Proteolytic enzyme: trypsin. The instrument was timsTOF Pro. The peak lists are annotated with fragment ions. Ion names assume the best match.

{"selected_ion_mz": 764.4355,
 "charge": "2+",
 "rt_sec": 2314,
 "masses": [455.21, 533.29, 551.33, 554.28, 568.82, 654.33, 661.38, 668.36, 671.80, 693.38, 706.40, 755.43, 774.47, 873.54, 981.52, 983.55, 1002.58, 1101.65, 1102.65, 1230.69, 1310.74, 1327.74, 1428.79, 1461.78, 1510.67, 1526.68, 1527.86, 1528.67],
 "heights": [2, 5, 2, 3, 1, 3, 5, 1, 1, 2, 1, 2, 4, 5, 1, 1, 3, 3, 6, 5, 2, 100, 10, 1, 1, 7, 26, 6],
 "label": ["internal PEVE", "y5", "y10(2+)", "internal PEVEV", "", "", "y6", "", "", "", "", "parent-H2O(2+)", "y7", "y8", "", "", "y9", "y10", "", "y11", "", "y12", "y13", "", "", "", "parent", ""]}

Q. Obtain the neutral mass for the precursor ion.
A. In daltons, 1526.856, from (m/z − 1.00728) × 2.

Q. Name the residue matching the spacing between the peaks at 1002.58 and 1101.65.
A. With a residue mass of 99.07, valine (V) matches the gap of 99.07.

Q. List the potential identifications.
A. VTPEVEVIKGETVK (prob. 99%)

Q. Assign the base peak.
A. The peak at m/z 1327.74 belongs to y12, i.e. the last 12 residues (PEVEVIKGETVK), charge 1+.

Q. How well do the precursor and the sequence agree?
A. m/z calculated: 764.4351. Resulting error: +0.6 ppm.

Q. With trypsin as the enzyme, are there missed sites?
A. Yes; the enzyme missed 1, after K9.

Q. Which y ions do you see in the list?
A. y5, y6, y7, y8, y9, y10, y11, y12 and y13.